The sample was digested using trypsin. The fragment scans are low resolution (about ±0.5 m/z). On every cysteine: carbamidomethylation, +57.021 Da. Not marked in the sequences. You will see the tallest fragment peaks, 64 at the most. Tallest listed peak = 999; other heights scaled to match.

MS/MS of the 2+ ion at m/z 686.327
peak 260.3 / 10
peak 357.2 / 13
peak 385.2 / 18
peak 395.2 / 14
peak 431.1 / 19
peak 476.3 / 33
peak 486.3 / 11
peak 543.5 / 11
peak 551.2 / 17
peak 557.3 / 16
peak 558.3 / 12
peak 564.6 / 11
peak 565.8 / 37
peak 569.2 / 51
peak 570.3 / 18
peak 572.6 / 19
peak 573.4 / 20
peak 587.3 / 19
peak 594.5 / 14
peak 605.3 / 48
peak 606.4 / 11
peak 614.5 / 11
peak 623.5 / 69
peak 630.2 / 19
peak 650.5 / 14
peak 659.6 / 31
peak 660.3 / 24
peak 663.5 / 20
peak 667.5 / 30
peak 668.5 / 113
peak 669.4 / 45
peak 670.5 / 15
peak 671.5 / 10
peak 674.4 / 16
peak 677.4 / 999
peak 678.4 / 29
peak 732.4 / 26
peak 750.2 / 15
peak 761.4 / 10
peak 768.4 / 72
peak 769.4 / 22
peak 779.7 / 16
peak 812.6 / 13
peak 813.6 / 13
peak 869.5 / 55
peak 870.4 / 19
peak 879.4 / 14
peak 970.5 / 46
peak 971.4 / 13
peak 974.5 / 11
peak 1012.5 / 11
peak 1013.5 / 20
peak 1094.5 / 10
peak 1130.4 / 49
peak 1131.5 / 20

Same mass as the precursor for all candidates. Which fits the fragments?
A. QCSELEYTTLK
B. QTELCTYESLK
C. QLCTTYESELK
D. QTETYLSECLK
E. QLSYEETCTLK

QLCTTYESELK, choice C.

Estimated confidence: 99%
Fragment ions: 476.3 y4; 605.3 y5; 768.4 y6; 869.5 y7; 970.5 y8; 1130.4 y9; 565.8 y9(2+); 677.4 parent-H2O(2+); 606.4 y5 13C; 769.4 y6 13C; 870.4 y7 13C; 971.4 y8 13C; 1131.5 y9 13C